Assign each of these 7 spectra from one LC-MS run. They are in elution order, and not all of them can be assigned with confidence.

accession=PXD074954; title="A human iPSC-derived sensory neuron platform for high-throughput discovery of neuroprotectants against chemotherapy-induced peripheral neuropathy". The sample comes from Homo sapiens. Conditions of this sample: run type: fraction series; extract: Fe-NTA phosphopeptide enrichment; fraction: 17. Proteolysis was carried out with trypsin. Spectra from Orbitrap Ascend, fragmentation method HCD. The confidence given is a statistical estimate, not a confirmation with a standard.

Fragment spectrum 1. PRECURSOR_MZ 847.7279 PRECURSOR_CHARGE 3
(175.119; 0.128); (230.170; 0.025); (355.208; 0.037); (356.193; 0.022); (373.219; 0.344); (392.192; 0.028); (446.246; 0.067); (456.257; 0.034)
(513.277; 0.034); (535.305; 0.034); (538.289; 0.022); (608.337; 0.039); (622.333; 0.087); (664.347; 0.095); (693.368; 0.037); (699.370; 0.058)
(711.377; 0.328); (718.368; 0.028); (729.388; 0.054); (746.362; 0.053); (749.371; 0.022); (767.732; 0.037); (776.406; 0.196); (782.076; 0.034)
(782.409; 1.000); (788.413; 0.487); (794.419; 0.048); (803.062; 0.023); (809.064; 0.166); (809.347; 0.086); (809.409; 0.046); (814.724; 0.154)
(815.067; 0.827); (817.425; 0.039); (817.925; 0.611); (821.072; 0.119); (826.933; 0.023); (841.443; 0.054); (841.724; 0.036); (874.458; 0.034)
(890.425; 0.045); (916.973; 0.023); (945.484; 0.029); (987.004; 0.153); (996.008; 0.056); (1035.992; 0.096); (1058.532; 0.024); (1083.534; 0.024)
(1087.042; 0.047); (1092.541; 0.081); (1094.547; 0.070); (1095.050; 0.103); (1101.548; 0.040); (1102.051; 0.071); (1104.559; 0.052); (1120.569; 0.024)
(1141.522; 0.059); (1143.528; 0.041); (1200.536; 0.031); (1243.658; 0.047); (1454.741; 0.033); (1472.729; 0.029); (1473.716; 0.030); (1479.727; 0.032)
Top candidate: [TMTpro]-TEEARPSPAPGPGT[Phospho]PTGT[Phospho]PTR (0.98)
Annotation:
(175.119; 0.128) (y1); (230.170; 0.025) (?); (355.208; 0.037) (y3-H2O); (356.193; 0.022) (y3-NH3); (373.219; 0.344) (y3); (392.192; 0.028) (?); (446.246; 0.067) (b5²⁺); (456.257; 0.034) (y4-H3PO4)
(513.277; 0.034) (y5-H3PO4); (535.305; 0.034) (b2); (538.289; 0.022) (b7²⁺); (608.337; 0.039) (?); (622.333; 0.087) (b9²⁺); (664.347; 0.095) (b3); (693.368; 0.037) (?); (699.370; 0.058) (b11²⁺)
(711.377; 0.328) (y7-H3PO4); (718.368; 0.028) (?); (729.388; 0.054) (?); (746.362; 0.053) (?); (749.371; 0.022) (?); (767.732; 0.037) (?); (776.406; 0.196) (b13²⁺); (782.076; 0.034) (?)
(782.409; 1.000) (?); (788.413; 0.487) (?); (794.419; 0.048) (?); (803.062; 0.023) (?); (809.064; 0.166) (?); (809.347; 0.086) (y7); (809.409; 0.046) (?); (814.724; 0.154) (?)
(815.067; 0.827) (p-H3PO4³⁺); (817.425; 0.039) (?); (817.925; 0.611) (b14-H3PO4²⁺); (821.072; 0.119) (?); (826.933; 0.023) (?); (841.443; 0.054) (?); (841.724; 0.036) (p-H2O³⁺); (874.458; 0.034) (b5-NH3)
(890.425; 0.045) (y18-H3PO4²⁺); (916.973; 0.023) (b16-H3PO4²⁺); (945.484; 0.029) (b17-H3PO4²⁺); (987.004; 0.153) (?); (996.008; 0.056) (?); (1035.992; 0.096) (b18-H3PO4²⁺); (1058.532; 0.024) (b7-NH3); (1083.534; 0.024) (?)
(1087.042; 0.047) (?); (1092.541; 0.081) (?); (1094.547; 0.070) (?); (1095.050; 0.103) (?); (1101.548; 0.040) (?); (1102.051; 0.071) (?); (1104.559; 0.052) (?); (1120.569; 0.024) (?)
(1141.522; 0.059) (?); (1143.528; 0.041) (?); (1200.536; 0.031) (y12-H3PO4); (1243.658; 0.047) (b9); (1454.741; 0.033) (?); (1472.729; 0.029) (?); (1473.716; 0.030) (?); (1479.727; 0.032) (?)

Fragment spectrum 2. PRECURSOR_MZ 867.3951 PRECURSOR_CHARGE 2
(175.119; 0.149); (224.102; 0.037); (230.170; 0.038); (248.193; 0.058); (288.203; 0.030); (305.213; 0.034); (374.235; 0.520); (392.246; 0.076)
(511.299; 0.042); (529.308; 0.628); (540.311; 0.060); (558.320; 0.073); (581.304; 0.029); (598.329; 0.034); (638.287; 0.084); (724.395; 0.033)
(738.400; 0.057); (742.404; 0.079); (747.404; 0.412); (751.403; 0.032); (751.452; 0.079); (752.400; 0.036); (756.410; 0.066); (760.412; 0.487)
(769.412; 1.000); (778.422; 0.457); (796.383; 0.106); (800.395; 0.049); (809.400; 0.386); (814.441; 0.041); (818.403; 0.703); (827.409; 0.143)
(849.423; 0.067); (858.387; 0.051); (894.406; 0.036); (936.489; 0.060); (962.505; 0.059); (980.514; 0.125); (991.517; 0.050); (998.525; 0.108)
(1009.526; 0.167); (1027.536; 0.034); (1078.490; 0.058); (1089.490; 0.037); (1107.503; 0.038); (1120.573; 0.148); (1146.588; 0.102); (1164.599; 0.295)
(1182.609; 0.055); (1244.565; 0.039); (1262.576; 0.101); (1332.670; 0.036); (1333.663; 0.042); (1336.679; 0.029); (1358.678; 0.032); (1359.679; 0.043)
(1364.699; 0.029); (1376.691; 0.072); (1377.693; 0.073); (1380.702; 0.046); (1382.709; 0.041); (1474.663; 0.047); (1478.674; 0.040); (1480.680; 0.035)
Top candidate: [TMTpro]-S[Phospho]PSPSPTS[Phospho]PGSLR (0.95)
Annotation:
(175.119; 0.149) (y1); (224.102; 0.037) (?); (230.170; 0.038) (?); (248.193; 0.058) (?); (288.203; 0.030) (y2); (305.213; 0.034) (intact tag); (374.235; 0.520) (?); (392.246; 0.076) (?)
(511.299; 0.042) (y5-H2O); (529.308; 0.628) (y5); (540.311; 0.060) (?); (558.320; 0.073) (b3-H3PO4); (581.304; 0.029) (?); (598.329; 0.034) (y6-H3PO4); (638.287; 0.084) (b3-H2O); (724.395; 0.033) (?)
(738.400; 0.057) (?); (742.404; 0.079) (b5-H3PO4); (747.404; 0.412) (?); (751.403; 0.032) (?); (751.452; 0.079) (?); (752.400; 0.036) (?); (756.410; 0.066) (?); (760.412; 0.487) (?)
(769.412; 1.000) (?); (778.422; 0.457) (?); (796.383; 0.106) (?); (800.395; 0.049) (?); (809.400; 0.386) (?); (814.441; 0.041) (?); (818.403; 0.703) (p-H3PO4²⁺); (827.409; 0.143) (?)
(849.423; 0.067) (?); (858.387; 0.051) (p-H2O²⁺); (894.406; 0.036) (y8); (936.489; 0.060) (?); (962.505; 0.059) (?); (980.514; 0.125) (y10-H3PO4); (991.517; 0.050) (?); (998.525; 0.108) (?)
(1009.526; 0.167) (?); (1027.536; 0.034) (?); (1078.490; 0.058) (y10); (1089.490; 0.037) (?); (1107.503; 0.038) (b8-H3PO4); (1120.573; 0.148) (?); (1146.588; 0.102) (?); (1164.599; 0.295) (y12-H3PO4)
(1182.609; 0.055) (?); (1244.565; 0.039) (y12-H2O); (1262.576; 0.101) (y12); (1332.670; 0.036) (?); (1333.663; 0.042) (?); (1336.679; 0.029) (?); (1358.678; 0.032) (?); (1359.679; 0.043) (?)
(1364.699; 0.029) (?); (1376.691; 0.072) (?); (1377.693; 0.073) (?); (1380.702; 0.046) (?); (1382.709; 0.041) (?); (1474.663; 0.047) (?); (1478.674; 0.040) (?); (1480.680; 0.035) (?)

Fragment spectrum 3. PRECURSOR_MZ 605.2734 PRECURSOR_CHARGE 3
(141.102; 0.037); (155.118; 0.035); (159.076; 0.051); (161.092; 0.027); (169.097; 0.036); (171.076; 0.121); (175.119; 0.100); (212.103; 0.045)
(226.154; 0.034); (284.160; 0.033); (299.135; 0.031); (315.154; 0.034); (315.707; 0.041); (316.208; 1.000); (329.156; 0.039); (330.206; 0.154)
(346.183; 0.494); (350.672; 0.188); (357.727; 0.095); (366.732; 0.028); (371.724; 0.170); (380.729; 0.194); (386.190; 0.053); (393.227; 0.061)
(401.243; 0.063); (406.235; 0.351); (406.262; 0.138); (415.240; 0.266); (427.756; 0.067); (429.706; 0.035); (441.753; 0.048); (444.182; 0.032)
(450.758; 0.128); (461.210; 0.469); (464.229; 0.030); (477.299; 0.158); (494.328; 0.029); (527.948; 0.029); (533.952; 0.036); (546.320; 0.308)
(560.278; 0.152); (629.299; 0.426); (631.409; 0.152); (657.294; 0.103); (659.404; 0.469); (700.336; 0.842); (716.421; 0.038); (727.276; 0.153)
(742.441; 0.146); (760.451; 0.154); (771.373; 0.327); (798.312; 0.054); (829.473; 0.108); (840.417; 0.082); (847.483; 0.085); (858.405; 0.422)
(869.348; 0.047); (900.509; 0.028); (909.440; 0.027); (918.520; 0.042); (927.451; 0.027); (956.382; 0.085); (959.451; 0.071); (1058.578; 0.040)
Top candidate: [TMTpro]-TAS[Phospho]LTSAAS[Phospho]VDGNR (0.99)
Annotation:
(141.102; 0.037) (?); (155.118; 0.035) (?); (159.076; 0.051) (internal SA); (161.092; 0.027) (?); (169.097; 0.036) (?); (171.076; 0.121) (?); (175.119; 0.100) (y1); (212.103; 0.045) (?)
(226.154; 0.034) (?); (284.160; 0.033) (?); (299.135; 0.031) (?); (315.154; 0.034) (y6-H3PO4²⁺); (315.707; 0.041) (?); (316.208; 1.000) (?); (329.156; 0.039) (y3-NH3); (330.206; 0.154) (?)
(346.183; 0.494) (y3); (350.672; 0.188) (y7-H3PO4²⁺); (357.727; 0.095) (?); (366.732; 0.028) (?); (371.724; 0.170) (?); (380.729; 0.194) (?); (386.190; 0.053) (y8-H3PO4²⁺); (393.227; 0.061) (?)
(401.243; 0.063) (?); (406.235; 0.351) (?); (406.262; 0.138) (b1); (415.240; 0.266) (?); (427.756; 0.067) (?); (429.706; 0.035) (y9-H3PO4²⁺); (441.753; 0.048) (?); (444.182; 0.032) (y4-NH3)
(450.758; 0.128) (?); (461.210; 0.469) (y4); (464.229; 0.030) (?); (477.299; 0.158) (b2); (494.328; 0.029) (?); (527.948; 0.029) (?); (533.952; 0.036) (?); (546.320; 0.308) (b3-H3PO4)
(560.278; 0.152) (y5); (629.299; 0.426) (y6-H3PO4); (631.409; 0.152) (?); (657.294; 0.103) (?); (659.404; 0.469) (b4-H3PO4); (700.336; 0.842) (y7-H3PO4); (716.421; 0.038) (?); (727.276; 0.153) (y6)
(742.441; 0.146) (?); (760.451; 0.154) (b5-H3PO4); (771.373; 0.327) (y8-H3PO4); (798.312; 0.054) (y7); (829.473; 0.108) (?); (840.417; 0.082) (b5-H2O); (847.483; 0.085) (b6-H3PO4); (858.405; 0.422) (y9-H3PO4)
(869.348; 0.047) (y8); (900.509; 0.028) (?); (909.440; 0.027) (?); (918.520; 0.042) (b7-H3PO4); (927.451; 0.027) (b6-H2O); (956.382; 0.085) (y9); (959.451; 0.071) (y10-H3PO4); (1058.578; 0.040) (?)

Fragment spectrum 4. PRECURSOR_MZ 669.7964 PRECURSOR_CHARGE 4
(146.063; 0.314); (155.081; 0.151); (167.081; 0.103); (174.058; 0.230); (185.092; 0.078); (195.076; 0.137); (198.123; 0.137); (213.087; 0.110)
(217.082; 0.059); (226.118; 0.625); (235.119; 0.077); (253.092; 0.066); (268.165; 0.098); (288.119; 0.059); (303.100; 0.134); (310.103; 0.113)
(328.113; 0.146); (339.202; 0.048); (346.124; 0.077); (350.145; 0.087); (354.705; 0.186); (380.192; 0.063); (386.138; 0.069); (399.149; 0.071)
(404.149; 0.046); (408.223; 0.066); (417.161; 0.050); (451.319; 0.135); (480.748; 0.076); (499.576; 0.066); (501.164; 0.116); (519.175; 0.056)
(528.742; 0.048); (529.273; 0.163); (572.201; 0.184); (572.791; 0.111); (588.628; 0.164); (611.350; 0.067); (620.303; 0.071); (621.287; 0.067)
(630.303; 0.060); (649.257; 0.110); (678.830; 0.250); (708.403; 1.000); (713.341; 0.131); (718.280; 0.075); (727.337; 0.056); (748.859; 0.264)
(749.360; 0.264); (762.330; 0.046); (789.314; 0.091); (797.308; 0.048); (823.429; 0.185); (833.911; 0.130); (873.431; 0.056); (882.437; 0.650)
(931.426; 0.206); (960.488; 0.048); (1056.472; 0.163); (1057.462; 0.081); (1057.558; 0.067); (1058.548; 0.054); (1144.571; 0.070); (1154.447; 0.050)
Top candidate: [Acetyl]-METDAPQPGLAS[Phospho]PDSPHDPC[Carbamidomethyl]K[TMTpro] (0.99)
Annotation:
(146.063; 0.314) (a1); (155.081; 0.151) (internal PG); (167.081; 0.103) (internal SP-H2O); (174.058; 0.230) (b1); (185.092; 0.078) (internal SP); (195.076; 0.137) (?); (198.123; 0.137) (internal PQ-CO); (213.087; 0.110) (internal PD)
(217.082; 0.059) (internal TD); (226.118; 0.625) (internal PQ); (235.119; 0.077) (internal PH); (253.092; 0.066) (internal HD); (268.165; 0.098) (internal PGL); (288.119; 0.059) (internal TDA); (303.100; 0.134) (b2); (310.103; 0.113) (?)
(328.113; 0.146) (internal ETD-H2O); (339.202; 0.048) (internal PGLA); (346.124; 0.077) (internal ETD); (350.145; 0.087) (internal PHD); (354.705; 0.186) (y3²⁺); (380.192; 0.063) (internal PQPG); (386.138; 0.069) (b3-H2O); (399.149; 0.071) (?)
(404.149; 0.046) (b3); (408.223; 0.066) (?); (417.161; 0.050) (internal ETDA); (451.319; 0.135) (y1); (480.748; 0.076) (y5²⁺); (499.576; 0.066) (?); (501.164; 0.116) (b4-H2O); (519.175; 0.056) (b4)
(528.742; 0.048) (?); (529.273; 0.163) (y6²⁺); (572.201; 0.184) (b5-H2O); (572.791; 0.111) (y7²⁺); (588.628; 0.164) (?); (611.350; 0.067) (y2); (620.303; 0.071) (?); (621.287; 0.067) (y14³⁺)
(630.303; 0.060) (y8²⁺); (649.257; 0.110) (internal PDSPHD); (678.830; 0.250) (y9²⁺); (708.403; 1.000) (y3); (713.341; 0.131) (y10-H3PO4²⁺); (718.280; 0.075) (?); (727.337; 0.056) (?); (748.859; 0.264) (y11-H3PO4²⁺)
(749.360; 0.264) (y11-H3PO4²⁺ iso1); (762.330; 0.046) (y10²⁺); (789.314; 0.091) (?); (797.308; 0.048) (b7-H2O); (823.429; 0.185) (y4); (833.911; 0.130) (y13-H3PO4²⁺); (873.431; 0.056) (?); (882.437; 0.650) (y14-H3PO4²⁺)
(931.426; 0.206) (y14²⁺); (960.488; 0.048) (y5); (1056.472; 0.163) (?); (1057.462; 0.081) (?); (1057.558; 0.067) (?); (1058.548; 0.054) (?); (1144.571; 0.070) (y7); (1154.447; 0.050) (?)

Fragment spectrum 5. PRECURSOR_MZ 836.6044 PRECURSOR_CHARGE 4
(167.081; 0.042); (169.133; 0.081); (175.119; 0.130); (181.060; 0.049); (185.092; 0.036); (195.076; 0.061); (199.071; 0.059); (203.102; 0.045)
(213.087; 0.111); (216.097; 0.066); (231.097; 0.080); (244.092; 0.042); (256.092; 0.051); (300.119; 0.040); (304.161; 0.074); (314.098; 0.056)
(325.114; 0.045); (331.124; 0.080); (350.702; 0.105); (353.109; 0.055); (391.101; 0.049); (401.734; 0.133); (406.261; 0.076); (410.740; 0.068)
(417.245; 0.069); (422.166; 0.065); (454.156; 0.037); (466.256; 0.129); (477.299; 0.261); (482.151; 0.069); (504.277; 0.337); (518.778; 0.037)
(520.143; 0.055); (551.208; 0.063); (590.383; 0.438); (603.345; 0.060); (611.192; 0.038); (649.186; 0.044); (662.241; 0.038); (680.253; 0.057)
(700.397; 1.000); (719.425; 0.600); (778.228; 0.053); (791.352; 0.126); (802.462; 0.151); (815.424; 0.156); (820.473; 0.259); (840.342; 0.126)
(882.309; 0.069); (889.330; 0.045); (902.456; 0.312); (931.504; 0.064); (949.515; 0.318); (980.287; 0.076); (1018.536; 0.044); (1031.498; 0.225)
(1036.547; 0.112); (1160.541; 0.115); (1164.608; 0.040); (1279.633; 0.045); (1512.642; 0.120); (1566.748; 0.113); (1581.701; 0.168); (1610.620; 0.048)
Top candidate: [TMTpro]-TALETESQDSAEPS[Phospho]GS[Phospho]EEESDPVSLER (0.99)
Annotation:
(167.081; 0.042) (?); (169.133; 0.081) (?); (175.119; 0.130) (y1); (181.060; 0.049) (?); (185.092; 0.036) (internal DP-CO); (195.076; 0.061) (?); (199.071; 0.059) (?); (203.102; 0.045) (internal ET-CO)
(213.087; 0.111) (internal DP); (216.097; 0.066) (internal SQ); (231.097; 0.080) (internal ET); (244.092; 0.042) (internal QD); (256.092; 0.051) (?); (300.119; 0.040) (internal SDP); (304.161; 0.074) (y2); (314.098; 0.056) (?)
(325.114; 0.045) (?); (331.124; 0.080) (internal SQD); (350.702; 0.105) (y6²⁺); (353.109; 0.055) (?); (391.101; 0.049) (?); (401.734; 0.133) (?); (406.261; 0.076) (b1); (410.740; 0.068) (?)
(417.245; 0.069) (y3); (422.166; 0.065) (?); (454.156; 0.037) (?); (466.256; 0.129) (?); (477.299; 0.261) (b2); (482.151; 0.069) (?); (504.277; 0.337) (y4); (518.778; 0.037) (?)
(520.143; 0.055) (?); (551.208; 0.063) (?); (590.383; 0.438) (b3); (603.345; 0.060) (y5); (611.192; 0.038) (?); (649.186; 0.044) (?); (662.241; 0.038) (?); (680.253; 0.057) (?)
(700.397; 1.000) (y6); (719.425; 0.600) (b4); (778.228; 0.053) (?); (791.352; 0.126) (?); (802.462; 0.151) (b5-H2O); (815.424; 0.156) (y7); (820.473; 0.259) (b5); (840.342; 0.126) (y15-H3PO4²⁺)
(882.309; 0.069) (?); (889.330; 0.045) (y15²⁺); (902.456; 0.312) (y8); (931.504; 0.064) (b6-H2O); (949.515; 0.318) (b6); (980.287; 0.076) (?); (1018.536; 0.044) (b7-H2O); (1031.498; 0.225) (y9)
(1036.547; 0.112) (b7); (1160.541; 0.115) (y10); (1164.608; 0.040) (b8); (1279.633; 0.045) (b9); (1512.642; 0.120) (?); (1566.748; 0.113) (b12); (1581.701; 0.168) (?); (1610.620; 0.048) (?)

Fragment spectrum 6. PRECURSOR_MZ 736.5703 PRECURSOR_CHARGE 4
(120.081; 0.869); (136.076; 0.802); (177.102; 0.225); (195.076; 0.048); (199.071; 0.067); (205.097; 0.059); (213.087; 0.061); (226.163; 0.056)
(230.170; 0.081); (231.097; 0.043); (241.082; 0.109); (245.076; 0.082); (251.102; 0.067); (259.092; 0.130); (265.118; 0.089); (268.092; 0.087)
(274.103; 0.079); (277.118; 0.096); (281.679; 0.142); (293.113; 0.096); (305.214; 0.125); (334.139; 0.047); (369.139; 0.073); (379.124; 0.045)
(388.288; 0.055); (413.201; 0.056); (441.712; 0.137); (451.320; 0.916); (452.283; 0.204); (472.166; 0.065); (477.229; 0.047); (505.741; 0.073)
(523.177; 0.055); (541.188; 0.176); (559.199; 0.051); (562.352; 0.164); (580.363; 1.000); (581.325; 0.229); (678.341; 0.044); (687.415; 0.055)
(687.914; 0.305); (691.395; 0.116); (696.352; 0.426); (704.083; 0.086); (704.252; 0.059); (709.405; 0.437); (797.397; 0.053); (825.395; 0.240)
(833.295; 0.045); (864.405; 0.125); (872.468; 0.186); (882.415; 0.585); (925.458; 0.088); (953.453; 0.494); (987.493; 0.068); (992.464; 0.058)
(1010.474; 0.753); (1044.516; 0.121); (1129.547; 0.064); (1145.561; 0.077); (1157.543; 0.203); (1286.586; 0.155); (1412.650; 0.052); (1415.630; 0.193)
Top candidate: [TMTpro]-FEDEGAGFEESS[Phospho]ETGDYEEK[TMTpro] (0.60); alternatively [TMTpro]-FEDEGAGFEES[Phospho]SETGDYEEK[TMTpro] (0.35)
Localization is not certain.
Annotation (top candidate):
(120.081; 0.869) (imm(F)); (136.076; 0.802) (imm(Y)); (177.102; 0.225) (internal GF-CO); (195.076; 0.048) (?); (199.071; 0.067) (?); (205.097; 0.059) (internal GF); (213.087; 0.061) (internal ET-H2O); (226.163; 0.056) (y1²⁺)
(230.170; 0.081) (?); (231.097; 0.043) (internal ET); (241.082; 0.109) (internal EE-H2O); (245.076; 0.082) (internal ED); (251.102; 0.067) (?); (259.092; 0.130) (internal EE); (265.118; 0.089) (internal YE-CO); (268.092; 0.087) (?)
(274.103; 0.079) (internal TGD); (277.118; 0.096) (internal FE); (281.679; 0.142) (y2-H2O²⁺); (293.113; 0.096) (internal YE); (305.214; 0.125) (intact tag); (334.139; 0.047) (internal GFE); (369.139; 0.073) (?); (379.124; 0.045) (?)
(388.288; 0.055) (?); (413.201; 0.056) (?); (441.712; 0.137) (?); (451.320; 0.916) (y1); (452.283; 0.204) (b1); (472.166; 0.065) (?); (477.229; 0.047) (?); (505.741; 0.073) (?)
(523.177; 0.055) (?); (541.188; 0.176) (?); (559.199; 0.051) (?); (562.352; 0.164) (y2-H2O); (580.363; 1.000) (y2); (581.325; 0.229) (b2); (678.341; 0.044) (b3-H2O); (687.415; 0.055) (?)
(687.914; 0.305) (?); (691.395; 0.116) (y3-H2O); (696.352; 0.426) (b3); (704.083; 0.086) (?); (704.252; 0.059) (?); (709.405; 0.437) (y3); (797.397; 0.053) (a4); (825.395; 0.240) (b4)
(833.295; 0.045) (?); (864.405; 0.125) (b5-H2O); (872.468; 0.186) (y4); (882.415; 0.585) (b5); (925.458; 0.088) (a6); (953.453; 0.494) (b6); (987.493; 0.068) (y5); (992.464; 0.058) (b7-H2O)
(1010.474; 0.753) (b7); (1044.516; 0.121) (y6); (1129.547; 0.064) (a8); (1145.561; 0.077) (y7); (1157.543; 0.203) (b8); (1286.586; 0.155) (b9); (1412.650; 0.052) (?); (1415.630; 0.193) (b10)

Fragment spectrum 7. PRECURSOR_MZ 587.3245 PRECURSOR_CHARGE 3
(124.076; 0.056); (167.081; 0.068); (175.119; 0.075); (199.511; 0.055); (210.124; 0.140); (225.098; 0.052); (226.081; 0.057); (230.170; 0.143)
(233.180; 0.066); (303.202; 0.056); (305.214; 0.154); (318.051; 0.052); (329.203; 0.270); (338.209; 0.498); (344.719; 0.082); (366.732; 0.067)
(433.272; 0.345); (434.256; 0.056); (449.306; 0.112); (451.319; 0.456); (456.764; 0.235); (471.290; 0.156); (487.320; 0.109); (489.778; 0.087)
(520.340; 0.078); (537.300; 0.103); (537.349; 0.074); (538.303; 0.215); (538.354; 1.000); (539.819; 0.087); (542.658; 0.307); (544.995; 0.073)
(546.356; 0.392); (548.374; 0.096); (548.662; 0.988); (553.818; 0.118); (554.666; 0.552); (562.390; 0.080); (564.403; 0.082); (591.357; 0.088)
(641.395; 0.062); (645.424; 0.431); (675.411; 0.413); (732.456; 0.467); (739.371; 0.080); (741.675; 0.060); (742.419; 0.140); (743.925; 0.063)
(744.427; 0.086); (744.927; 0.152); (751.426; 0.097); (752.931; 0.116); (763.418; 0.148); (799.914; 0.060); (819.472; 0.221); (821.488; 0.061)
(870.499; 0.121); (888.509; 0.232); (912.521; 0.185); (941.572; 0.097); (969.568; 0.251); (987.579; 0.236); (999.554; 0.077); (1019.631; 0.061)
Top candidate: [TMTpro]-QLVSSS[Phospho]VHSK[TMTpro] (0.55); alternatively [TMTpro]-QLVSS[Phospho]SVHSK[TMTpro] (0.45)
Localization is not certain.
Annotation (top candidate):
(124.076; 0.056) (?); (167.081; 0.068) (?); (175.119; 0.075) (?); (199.511; 0.055) (?); (210.124; 0.140) (?); (225.098; 0.052) (internal HS); (226.081; 0.057) (?); (230.170; 0.143) (?)
(233.180; 0.066) (?); (303.202; 0.056) (?); (305.214; 0.154) (intact tag); (318.051; 0.052) (?); (329.203; 0.270) (y3-H2O²⁺); (338.209; 0.498) (y3²⁺); (344.719; 0.082) (?); (366.732; 0.067) (?)
(433.272; 0.345) (b1); (434.256; 0.056) (?); (449.306; 0.112) (?); (451.319; 0.456) (y1); (456.764; 0.235) (?); (471.290; 0.156) (?); (487.320; 0.109) (?); (489.778; 0.087) (?)
(520.340; 0.078) (y2-H2O); (537.300; 0.103) (?); (537.349; 0.074) (?); (538.303; 0.215) (?); (538.354; 1.000) (y2); (539.819; 0.087) (?); (542.658; 0.307) (?); (544.995; 0.073) (?)
(546.356; 0.392) (b2); (548.374; 0.096) (?); (548.662; 0.988) (?); (553.818; 0.118) (?); (554.666; 0.552) (p-H3PO4³⁺); (562.390; 0.080) (?); (564.403; 0.082) (?); (591.357; 0.088) (?)
(641.395; 0.062) (?); (645.424; 0.431) (b3); (675.411; 0.413) (y3); (732.456; 0.467) (b4); (739.371; 0.080) (?); (741.675; 0.060) (?); (742.419; 0.140) (?); (743.925; 0.063) (?)
(744.427; 0.086) (?); (744.927; 0.152) (?); (751.426; 0.097) (?); (752.931; 0.116) (?); (763.418; 0.148) (?); (799.914; 0.060) (?); (819.472; 0.221) (?); (821.488; 0.061) (?)
(870.499; 0.121) (?); (888.509; 0.232) (b6-H3PO4); (912.521; 0.185) (?); (941.572; 0.097) (?); (969.568; 0.251) (?); (987.579; 0.236) (b7-H3PO4); (999.554; 0.077) (?); (1019.631; 0.061) (?)